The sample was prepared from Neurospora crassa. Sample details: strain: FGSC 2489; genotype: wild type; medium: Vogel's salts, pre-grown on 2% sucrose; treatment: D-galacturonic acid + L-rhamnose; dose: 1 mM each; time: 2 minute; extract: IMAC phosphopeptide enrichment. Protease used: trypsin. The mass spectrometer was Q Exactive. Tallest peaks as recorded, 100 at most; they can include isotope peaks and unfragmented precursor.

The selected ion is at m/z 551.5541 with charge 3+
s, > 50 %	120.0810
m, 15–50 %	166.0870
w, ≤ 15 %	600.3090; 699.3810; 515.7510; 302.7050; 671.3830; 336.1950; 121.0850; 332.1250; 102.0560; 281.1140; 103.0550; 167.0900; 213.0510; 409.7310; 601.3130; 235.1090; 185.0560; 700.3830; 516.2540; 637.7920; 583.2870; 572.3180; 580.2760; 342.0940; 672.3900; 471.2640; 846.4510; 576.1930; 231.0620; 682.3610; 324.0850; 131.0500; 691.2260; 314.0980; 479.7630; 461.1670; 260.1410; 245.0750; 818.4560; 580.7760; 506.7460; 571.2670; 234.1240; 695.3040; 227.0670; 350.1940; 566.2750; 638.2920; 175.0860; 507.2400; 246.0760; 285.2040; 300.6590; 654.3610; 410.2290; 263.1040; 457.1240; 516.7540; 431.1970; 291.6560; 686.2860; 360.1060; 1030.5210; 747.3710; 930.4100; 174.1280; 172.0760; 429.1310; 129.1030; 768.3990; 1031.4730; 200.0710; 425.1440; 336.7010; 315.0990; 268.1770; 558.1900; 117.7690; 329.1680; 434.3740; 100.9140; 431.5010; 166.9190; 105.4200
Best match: KRGEEVFS(ph)DEDDF 0.99
Modifications: phosphorylation on S8
Theoretical neutral mass: 1651.6403 Da
Matched intensity: 75%
Cleavages seen: 7 of 12
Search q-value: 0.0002
Species: Neurospora crassa
Precursor neutral mass: 1651.640 Da
Peak identities: 120.0810 imm F; 166.0870 y1; 600.3090 b5; 699.3810 b6; 515.7510 b9-H3PO4++; 671.3830 a6; 121.0850 imm F isotope; 102.0560 imm E; 281.1140 y2; 167.0900 y1 isotope; 601.3130 b5 isotope; 700.3830 b6 isotope; 516.2540 b9-H3PO4++ isotope; 637.7920 b11-H3PO4++; 583.2870 b5-NH3; 572.3180 a5; 580.2760 b10-H3PO4++; 342.0940 int(DED-H2O); 672.3900 a6 isotope; 471.2640 b4; 846.4510 b7; 231.0620 int(DD); 682.3610 b6-NH3; 818.4560 a7; 580.7760 b10-H3PO4++ isotope; 695.3040 b12-H3PO4++; 350.1940 b6++; 638.2920 b11-H3PO4++ isotope; 285.2040 b2; 300.6590 b5++; 263.1040 y2-H2O; 516.7540 b9-H3PO4++ 2nd isotope; 291.6560 b5-H2O++; 360.1060 int(DED); 268.1770 b2-NH3